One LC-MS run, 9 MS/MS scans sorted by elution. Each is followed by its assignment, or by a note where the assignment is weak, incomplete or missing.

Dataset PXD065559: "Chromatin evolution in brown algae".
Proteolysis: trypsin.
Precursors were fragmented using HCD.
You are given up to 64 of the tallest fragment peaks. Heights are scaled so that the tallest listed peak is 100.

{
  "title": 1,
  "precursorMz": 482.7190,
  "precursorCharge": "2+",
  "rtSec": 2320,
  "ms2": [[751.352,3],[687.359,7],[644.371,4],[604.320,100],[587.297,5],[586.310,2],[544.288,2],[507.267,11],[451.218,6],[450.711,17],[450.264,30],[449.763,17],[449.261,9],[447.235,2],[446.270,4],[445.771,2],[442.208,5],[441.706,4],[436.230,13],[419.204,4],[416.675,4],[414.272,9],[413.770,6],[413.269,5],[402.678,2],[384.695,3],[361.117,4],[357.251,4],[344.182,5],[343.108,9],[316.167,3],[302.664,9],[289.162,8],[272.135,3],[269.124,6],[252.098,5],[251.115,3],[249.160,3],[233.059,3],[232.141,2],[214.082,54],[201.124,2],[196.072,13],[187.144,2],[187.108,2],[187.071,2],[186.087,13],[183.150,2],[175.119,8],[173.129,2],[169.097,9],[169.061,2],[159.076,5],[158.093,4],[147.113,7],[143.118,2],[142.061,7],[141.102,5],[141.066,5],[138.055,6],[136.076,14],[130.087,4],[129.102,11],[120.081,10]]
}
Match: (+27.99)-NAM(+15.99)PAFGGR 85%; or something else 15%
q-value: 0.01
Marked peaks: 604.320 [y6], 214.082 [b2], 186.087 [a2], 436.230 [y4], 196.072 [b2-H2O], 507.267 [y5], 120.081 [imm. F], 169.097 [int. PA], 302.664 [y6^2], 343.108 [b3-H2O], 289.162 [y3], 175.119 [y1], 687.359 [y7-CH4SO], 587.297 [y6-NH3], 141.102 [int. PA-CO], 361.117 [b3], 419.204 [y4-NH3], 158.093 [y1-NH3], 751.352 [y7], 272.135 [y3-NH3], 316.167 [int. PAF], 232.141 [y2]

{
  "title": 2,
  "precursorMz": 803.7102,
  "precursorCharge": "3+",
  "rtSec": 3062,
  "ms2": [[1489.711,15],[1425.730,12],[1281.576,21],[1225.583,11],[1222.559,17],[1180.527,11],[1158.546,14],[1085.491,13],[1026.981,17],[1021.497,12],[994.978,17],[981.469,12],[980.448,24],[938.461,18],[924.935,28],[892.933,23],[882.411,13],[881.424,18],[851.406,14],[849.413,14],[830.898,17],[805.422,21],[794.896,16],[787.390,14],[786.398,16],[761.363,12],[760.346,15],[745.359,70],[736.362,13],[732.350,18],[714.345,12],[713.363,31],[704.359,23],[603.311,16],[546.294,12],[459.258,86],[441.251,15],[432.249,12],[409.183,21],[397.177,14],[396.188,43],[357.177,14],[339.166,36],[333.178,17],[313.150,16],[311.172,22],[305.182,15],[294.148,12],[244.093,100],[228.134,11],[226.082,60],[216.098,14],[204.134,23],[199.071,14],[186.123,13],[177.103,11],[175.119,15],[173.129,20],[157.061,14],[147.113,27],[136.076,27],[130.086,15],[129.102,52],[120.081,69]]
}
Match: ENLGFTTGN(+0.98)PGLHMSFTGSPGTGK via the M+1 peak 85%; or something else 15%
Marked peaks: 244.093 [b2], 459.258 [y5], 745.359 [b7-H2O], 120.081 [imm. F], 226.082 [b2-H2O], 129.102 [y1-H2O], 396.188 [b4-H2O], 339.166 [b3-H2O], 147.113 [y1], 204.134 [y2], 704.359 [y8], 938.461 [y10], 313.150 [int. PGTG], 603.311 [y7], 305.182 [y3], 441.251 [y5-H2O], 130.086 [y1-NH3], 397.177 [b4-NH3], 216.098 [a2], 357.177 [b3], 186.123 [y2-H2O], 546.294 [y6], 228.134 [int. NL]

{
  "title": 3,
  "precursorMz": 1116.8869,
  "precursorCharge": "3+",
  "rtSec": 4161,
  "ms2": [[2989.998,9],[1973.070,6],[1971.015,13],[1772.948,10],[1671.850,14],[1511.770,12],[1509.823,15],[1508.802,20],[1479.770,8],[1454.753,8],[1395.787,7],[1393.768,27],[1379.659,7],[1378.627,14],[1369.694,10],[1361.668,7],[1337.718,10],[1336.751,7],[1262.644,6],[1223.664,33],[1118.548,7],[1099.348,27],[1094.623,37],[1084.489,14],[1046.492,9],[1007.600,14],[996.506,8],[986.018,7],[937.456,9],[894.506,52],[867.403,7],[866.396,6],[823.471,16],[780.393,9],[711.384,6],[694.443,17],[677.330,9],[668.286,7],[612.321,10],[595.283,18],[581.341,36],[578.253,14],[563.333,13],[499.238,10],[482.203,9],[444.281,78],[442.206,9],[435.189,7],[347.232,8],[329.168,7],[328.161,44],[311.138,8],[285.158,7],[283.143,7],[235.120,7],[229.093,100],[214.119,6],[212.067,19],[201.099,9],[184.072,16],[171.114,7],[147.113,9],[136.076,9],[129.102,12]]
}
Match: NNIN(+0.98)GLVDYMKN(+0.98)PTTYDGLESIAEIHPSIK 45%; or NNINGLVDYMKN(+0.98)PTTYDGLESIAEIHPSIK via the M+1 peak 35%; or NNIN(+0.98)GLVDYMKNPTTYDGLESIAEIHPSIK via the M+1 peak 20%
Deamidation and a 13C precursor both add about 1 Da.
Marked peaks for the leading candidate: 229.093 [b2], 444.281 [y4], 894.506 [y8], 1094.623 [y10], 581.341 [y5], 1223.664 [y11], 1393.768 [y13], 1508.802 [y14], 212.067 [b2-NH3], 823.471 [y7], 1007.600 [y9], 1671.850 [y15], 1378.627 [b12], 1971.015 [y18], 563.333 [y5-H2O], 129.102 [y1-H2O], 136.076 [imm. Y], 201.099 [a2], 147.113 [y1], 347.232 [y3], 235.120 [int. HP], 1361.668 [y24^2], 171.114 [int. GL], 1336.751 [y12], 986.018 [y18^2]

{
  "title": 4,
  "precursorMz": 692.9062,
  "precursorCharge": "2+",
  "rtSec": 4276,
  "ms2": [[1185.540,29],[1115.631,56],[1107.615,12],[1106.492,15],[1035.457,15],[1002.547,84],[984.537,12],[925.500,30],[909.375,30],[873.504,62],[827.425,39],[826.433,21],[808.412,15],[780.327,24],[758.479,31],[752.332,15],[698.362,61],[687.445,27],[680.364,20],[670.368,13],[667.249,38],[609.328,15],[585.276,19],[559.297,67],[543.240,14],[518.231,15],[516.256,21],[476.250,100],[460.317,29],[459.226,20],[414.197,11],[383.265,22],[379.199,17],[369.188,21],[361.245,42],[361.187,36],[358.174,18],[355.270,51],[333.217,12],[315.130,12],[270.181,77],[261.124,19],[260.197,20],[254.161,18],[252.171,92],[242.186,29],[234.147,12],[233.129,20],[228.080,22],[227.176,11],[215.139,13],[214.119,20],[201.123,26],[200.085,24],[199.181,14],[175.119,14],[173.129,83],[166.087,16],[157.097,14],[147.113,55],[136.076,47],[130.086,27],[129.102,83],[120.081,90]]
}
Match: (+27.99)-KLVEEAGAVVTLK 50%; or (+27.99)-KVLEEAGAVVTLK 10%; or something else 40%
Two adjacent residues could be the other way round.
Marked peaks for the leading candidate: 252.171 [b2-H2O], 129.102 [a1], 270.181 [b2], 1115.631 [y11], 147.113 [y1], 361.245 [y3], 758.479 [y8], 925.500 [b9], 460.317 [y4], 242.186 [a2], 130.086 [y1-NH3], 687.445 [y7], 826.433 [b8], 260.197 [y2], 680.364 [b6-H2O], 609.328 [b5-H2O], 157.097 [b1], 1107.615 [b11-H2O]

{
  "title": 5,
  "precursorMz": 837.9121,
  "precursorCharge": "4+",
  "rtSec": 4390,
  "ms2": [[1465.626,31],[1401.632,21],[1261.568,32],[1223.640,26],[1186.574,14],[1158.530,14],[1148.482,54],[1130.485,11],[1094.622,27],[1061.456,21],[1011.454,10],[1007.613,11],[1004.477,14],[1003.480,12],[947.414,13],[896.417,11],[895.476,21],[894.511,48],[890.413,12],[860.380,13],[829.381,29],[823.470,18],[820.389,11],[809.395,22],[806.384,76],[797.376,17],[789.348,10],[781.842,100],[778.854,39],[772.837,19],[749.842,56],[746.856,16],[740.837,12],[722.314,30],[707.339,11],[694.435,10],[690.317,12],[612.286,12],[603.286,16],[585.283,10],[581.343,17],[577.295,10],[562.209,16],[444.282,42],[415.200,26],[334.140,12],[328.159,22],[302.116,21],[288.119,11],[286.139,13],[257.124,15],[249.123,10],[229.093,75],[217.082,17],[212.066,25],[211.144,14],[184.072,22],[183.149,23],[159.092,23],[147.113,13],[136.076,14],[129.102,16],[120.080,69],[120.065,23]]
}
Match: NNIN(+0.98)GLVDYMKN(+0.98)PTTYDGLESIAEIHPSIK 65%; or something else 35%
Marked peaks: 229.093 [b2], 894.511 [y8], 444.282 [y4], 1094.622 [y10], 212.066 [b2-NH3], 823.470 [y7], 581.343 [y5], 129.102 [y1-H2O], 136.076 [imm. Y], 1004.477 [b9], 286.139 [int. IN(+0.98)G], 147.113 [y1], 694.435 [y6]

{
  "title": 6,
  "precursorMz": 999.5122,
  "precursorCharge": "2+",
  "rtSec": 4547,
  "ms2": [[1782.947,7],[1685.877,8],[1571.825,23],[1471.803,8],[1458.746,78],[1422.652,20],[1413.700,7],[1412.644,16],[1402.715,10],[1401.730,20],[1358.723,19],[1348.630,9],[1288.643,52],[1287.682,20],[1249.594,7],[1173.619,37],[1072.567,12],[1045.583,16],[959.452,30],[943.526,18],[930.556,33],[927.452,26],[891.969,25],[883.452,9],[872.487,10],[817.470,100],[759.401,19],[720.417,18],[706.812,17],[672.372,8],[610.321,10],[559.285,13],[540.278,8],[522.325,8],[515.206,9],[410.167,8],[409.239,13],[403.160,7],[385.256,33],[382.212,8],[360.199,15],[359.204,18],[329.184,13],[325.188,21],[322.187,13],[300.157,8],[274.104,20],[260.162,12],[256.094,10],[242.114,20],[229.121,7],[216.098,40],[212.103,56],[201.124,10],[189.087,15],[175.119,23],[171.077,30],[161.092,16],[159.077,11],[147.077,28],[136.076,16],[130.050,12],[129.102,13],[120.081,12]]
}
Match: TNPNLGLDTEALSLAT(+27.99)PSR 85%; or something else 15%
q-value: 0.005
Marked peaks: 1458.746 [y14], 1288.643 [y12], 216.098 [b2], 1173.619 [y11], 891.969 [y17^2], 1571.825 [y15], 175.119 [y1], 325.188 [int. PNL], 1401.730 [y13], 759.401 [y7], 943.526 [y9], 359.204 [y3], 559.285 [y5], 1072.567 [y10], 610.321 [int. PNLGLD], 872.487 [y8], 883.452 [y17-NH3^2], 382.212 [int. PNLG], 540.278 [b5], 672.372 [y6], 410.167 [b4-NH3], 1685.877 [y16], 1782.947 [y17]

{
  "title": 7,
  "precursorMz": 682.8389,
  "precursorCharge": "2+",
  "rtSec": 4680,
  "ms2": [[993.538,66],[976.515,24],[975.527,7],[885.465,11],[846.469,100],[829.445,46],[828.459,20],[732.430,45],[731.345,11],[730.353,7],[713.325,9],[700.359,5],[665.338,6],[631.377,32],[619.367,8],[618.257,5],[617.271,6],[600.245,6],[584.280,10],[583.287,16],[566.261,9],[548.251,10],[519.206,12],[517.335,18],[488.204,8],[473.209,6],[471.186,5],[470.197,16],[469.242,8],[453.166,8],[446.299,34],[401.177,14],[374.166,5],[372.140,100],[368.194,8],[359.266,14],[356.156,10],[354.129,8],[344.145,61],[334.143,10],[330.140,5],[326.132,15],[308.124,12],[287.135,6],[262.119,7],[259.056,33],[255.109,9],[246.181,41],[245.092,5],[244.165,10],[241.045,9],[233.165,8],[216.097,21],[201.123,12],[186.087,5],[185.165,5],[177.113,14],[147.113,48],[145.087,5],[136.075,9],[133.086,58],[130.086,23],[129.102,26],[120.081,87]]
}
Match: (+27.99)-DDLFNTNASIVK 85%; or something else 15%
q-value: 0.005
Marked peaks: 846.469 [y8], 372.140 [b3], 120.081 [imm. F], 993.538 [y9], 344.145 [a3], 147.113 [y1], 829.445 [y8-NH3], 732.430 [y7], 246.181 [y2], 446.299 [y4], 259.056 [b2], 631.377 [y6], 129.102 [y1-H2O], 976.515 [y9-NH3], 130.086 [y1-NH3], 216.097 [int. NT], 828.459 [y8-H2O], 517.335 [y5], 401.177 [int. NTNA], 359.266 [y3], 519.206 [b4], 201.123 [int. SI], 241.045 [b2-H2O], 354.129 [b3-H2O], 262.119 [int. FN], 975.527 [y9-H2O], 287.135 [int. TNA], 186.087 [int. NA], 374.166 [int. TNAS], 330.140 [int. NTN]

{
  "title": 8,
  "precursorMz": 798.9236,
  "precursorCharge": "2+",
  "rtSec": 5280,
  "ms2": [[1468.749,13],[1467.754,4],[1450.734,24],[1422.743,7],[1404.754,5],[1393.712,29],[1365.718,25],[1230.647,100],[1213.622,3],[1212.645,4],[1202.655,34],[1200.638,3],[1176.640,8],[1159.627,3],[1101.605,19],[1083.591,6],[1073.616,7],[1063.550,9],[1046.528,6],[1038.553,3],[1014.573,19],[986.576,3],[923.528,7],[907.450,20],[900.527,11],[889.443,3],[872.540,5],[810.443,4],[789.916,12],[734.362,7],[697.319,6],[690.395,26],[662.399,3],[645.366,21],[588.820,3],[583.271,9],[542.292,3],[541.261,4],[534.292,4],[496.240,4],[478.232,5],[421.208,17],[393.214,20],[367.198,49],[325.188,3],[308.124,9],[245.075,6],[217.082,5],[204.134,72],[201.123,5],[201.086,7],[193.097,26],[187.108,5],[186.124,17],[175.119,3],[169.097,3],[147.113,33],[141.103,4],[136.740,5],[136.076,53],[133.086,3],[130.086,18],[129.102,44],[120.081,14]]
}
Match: unknown

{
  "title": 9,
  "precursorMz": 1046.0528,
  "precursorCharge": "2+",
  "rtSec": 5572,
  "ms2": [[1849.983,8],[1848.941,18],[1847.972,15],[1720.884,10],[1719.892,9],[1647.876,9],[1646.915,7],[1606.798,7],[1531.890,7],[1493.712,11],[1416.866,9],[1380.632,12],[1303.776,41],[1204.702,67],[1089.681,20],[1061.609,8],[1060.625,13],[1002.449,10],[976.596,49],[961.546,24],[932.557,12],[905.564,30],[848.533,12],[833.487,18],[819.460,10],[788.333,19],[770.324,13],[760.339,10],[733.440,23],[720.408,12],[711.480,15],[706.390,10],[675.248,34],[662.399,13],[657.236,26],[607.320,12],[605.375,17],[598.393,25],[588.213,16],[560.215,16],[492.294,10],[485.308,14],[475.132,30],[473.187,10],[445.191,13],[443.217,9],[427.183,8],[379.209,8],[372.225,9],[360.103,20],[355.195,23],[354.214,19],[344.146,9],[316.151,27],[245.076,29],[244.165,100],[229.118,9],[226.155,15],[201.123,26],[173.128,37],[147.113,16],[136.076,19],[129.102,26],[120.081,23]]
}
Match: SLDES(+27.99)DLVDIAGHILLQPK 85%; or something else 15%
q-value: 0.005
Marked peaks: 244.165 [y2], 1204.702 [y11], 976.596 [y9], 1303.776 [y12], 173.128 [a2], 675.248 [b6], 905.564 [y8], 475.132 [int. DES(+27.99)D], 245.076 [int. DE], 316.151 [b3], 657.236 [b6-H2O], 129.102 [y1-H2O], 201.123 [b2], 598.393 [y5], 355.195 [y3-NH3], 360.103 [int. DES(+27.99)], 1089.681 [y10], 354.214 [y3-H2O], 788.333 [b7], 560.215 [b5], 147.113 [y1], 711.480 [y6], 226.155 [y2-H2O], 485.308 [y4], 445.191 [b4], 770.324 [b7-H2O], 848.533 [y7], 1380.632 [b13], 1493.712 [b14], 1720.884 [b16 M+1], 760.339 [a7], 473.187 [int. LDES(+27.99)], 372.225 [y3], 1416.866 [y13], 1719.892 [b16], 229.118 [int. LD], 344.146 [int. S(+27.99)DL], 443.217 [int. S(+27.99)DLV], 427.183 [b4-H2O], 379.209 [int. IAGH], 1646.915 [y15], 1606.798 [b15], 1531.890 [y14]